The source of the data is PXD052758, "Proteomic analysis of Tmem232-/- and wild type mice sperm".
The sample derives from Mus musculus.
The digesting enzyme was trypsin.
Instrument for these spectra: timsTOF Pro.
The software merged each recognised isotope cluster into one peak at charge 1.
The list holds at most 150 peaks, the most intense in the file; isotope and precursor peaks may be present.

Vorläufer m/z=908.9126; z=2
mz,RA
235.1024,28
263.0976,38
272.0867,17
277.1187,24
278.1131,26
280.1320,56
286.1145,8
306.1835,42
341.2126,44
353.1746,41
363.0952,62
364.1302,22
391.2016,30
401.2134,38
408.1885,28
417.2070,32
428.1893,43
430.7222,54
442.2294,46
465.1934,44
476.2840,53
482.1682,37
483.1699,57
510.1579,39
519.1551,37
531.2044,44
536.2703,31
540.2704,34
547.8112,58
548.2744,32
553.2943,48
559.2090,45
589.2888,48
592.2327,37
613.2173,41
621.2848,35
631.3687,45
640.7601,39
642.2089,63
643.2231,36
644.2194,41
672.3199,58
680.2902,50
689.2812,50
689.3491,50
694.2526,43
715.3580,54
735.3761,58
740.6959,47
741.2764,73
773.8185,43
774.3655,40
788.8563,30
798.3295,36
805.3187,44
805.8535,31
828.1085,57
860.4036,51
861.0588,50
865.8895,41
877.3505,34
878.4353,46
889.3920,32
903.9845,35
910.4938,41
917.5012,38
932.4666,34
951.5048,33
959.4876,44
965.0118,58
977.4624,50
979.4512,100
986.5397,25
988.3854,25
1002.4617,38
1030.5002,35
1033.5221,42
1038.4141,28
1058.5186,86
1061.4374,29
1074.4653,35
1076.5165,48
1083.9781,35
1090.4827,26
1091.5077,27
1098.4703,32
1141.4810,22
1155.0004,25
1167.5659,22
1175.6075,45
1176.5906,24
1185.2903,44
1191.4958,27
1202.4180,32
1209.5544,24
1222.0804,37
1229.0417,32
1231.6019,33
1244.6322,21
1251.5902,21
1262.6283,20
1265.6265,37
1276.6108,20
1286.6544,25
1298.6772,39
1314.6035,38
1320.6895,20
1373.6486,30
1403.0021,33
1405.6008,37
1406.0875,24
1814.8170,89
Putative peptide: GILGYTEDQVVSC[Carbamidomethyl]DFN
Certainty: 40%
Next best: none in contention
Observed mass: 1815.811 Da
Peaks accounted for:
y2-NH3 263.0976
y2 280.1320
b4 341.2126
y5 642.2089
y6 741.2764
b9 977.4624
b10-H2O 1058.5186
b10 1076.5165
b11 1175.6075
b12 1262.6283
b13-NH3 1405.6008